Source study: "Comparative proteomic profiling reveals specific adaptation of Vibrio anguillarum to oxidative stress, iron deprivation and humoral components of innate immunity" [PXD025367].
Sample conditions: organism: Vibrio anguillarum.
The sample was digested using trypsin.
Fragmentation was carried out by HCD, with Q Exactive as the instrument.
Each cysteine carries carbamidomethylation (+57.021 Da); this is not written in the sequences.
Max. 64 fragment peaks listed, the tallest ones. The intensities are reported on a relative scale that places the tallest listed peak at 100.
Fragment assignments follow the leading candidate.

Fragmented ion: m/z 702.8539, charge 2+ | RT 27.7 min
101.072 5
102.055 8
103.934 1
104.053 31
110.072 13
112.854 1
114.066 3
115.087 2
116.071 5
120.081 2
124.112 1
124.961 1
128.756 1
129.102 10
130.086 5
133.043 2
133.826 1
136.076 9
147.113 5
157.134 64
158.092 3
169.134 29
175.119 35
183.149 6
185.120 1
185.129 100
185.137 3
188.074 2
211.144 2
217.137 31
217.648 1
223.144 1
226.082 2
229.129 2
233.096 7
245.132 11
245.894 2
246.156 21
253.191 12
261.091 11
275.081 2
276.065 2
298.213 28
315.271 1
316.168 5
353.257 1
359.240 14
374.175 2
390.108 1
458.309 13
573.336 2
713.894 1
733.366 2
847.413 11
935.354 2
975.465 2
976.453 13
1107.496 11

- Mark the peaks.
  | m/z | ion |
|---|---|
| 175.12 | y1 +R |
| 246.16 | y2 +A |
| 359.24 | y3 +L |
| 458.31 | y4 +V |
| 573.34 | y5 +N[+0.9840] |
| 733.37 | y6 +C |
| 847.41 | y7 +N |
| 976.45 | y8 +E |
| 1107.50 | y9 +M |
| 185.13 | b2 +LA |
| 298.21 | b3 +I |
| 158.09 | y1-NH3 |
| 229.13 | y2-NH3 |
| 157.13 | a2 |
| 217.14 | internal IM-CO |
| 233.10 | internal ME-CO |
| 245.13 | internal IM |
| 261.09 | internal ME |
| 275.08 | internal NC |
| 276.07 | internal CN[+0.9840] |
| 316.17 | internal AIM |
| 374.18 | internal IME |
| 390.11 | internal NCN[+0.9840] |
| 102.06 | immonium E |
| 104.05 | immonium M |
| 133.04 | immonium C(cam) |

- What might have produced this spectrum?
  LAIMENCN[+0.9840]VLAR
Reliability: very high, 99%
Alternatives: none

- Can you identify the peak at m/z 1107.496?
  The ion y9 accounts for m/z 1107.496: the last 9 residues (MENCNVLAR), charge 1+.

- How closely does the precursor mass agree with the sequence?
  Calculated m/z: 702.8523; error: +2.2 ppm.

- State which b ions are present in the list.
  b2 and b3.

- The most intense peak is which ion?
  The signal at m/z 185.129 is annotated b2: the first 2 residues (LA), charge 1+.